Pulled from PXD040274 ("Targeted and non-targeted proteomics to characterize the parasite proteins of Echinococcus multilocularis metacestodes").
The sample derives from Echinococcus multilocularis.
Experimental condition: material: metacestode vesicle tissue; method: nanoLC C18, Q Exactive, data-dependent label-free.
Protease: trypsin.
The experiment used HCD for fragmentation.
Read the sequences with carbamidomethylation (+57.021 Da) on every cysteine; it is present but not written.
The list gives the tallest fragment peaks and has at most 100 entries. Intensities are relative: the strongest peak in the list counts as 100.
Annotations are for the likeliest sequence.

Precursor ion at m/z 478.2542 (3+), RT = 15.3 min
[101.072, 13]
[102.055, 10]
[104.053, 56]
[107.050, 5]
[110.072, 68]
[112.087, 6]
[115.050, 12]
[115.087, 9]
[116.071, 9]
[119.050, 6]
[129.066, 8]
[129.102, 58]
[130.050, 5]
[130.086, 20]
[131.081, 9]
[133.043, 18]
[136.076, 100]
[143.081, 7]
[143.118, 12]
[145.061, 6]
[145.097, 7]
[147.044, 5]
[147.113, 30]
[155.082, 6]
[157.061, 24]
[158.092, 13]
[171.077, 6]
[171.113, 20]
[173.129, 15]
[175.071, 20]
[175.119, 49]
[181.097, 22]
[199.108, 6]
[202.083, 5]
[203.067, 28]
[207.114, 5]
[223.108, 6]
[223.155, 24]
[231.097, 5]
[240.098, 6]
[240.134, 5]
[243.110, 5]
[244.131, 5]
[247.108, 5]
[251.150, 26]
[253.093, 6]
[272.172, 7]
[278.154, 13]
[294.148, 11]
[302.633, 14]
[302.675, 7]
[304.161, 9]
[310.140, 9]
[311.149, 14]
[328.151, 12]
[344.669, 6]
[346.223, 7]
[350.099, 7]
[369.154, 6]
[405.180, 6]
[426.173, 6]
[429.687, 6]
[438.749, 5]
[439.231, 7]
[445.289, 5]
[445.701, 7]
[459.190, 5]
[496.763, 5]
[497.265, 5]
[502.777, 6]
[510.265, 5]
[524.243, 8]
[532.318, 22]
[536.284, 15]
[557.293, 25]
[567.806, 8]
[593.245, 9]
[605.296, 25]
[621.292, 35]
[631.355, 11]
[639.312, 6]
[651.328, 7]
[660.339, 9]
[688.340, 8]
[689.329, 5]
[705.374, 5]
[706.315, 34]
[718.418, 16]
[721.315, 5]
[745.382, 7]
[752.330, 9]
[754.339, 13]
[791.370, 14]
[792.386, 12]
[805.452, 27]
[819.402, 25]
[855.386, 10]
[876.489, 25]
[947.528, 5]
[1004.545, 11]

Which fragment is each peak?
112.087 R-NH3 immonium
143.118 a2
158.092 y1-NH3
171.113 b2
175.119 y1
438.749 y9²⁺
445.289 y4
502.777 y11²⁺
532.318 y5
651.328 y16-H2O²⁺
660.339 y16²⁺
718.418 y7
805.452 y8
876.489 y9
947.528 y10
1004.545 y11

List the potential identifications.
{"LGGGGSGAASSVSAAKR": "99%"}
Probably co-isolated: VTDEAYTR (2+, m/z 477.73): y3 439.231, y4 510.265, y5 639.312, y6 754.339, y7 855.386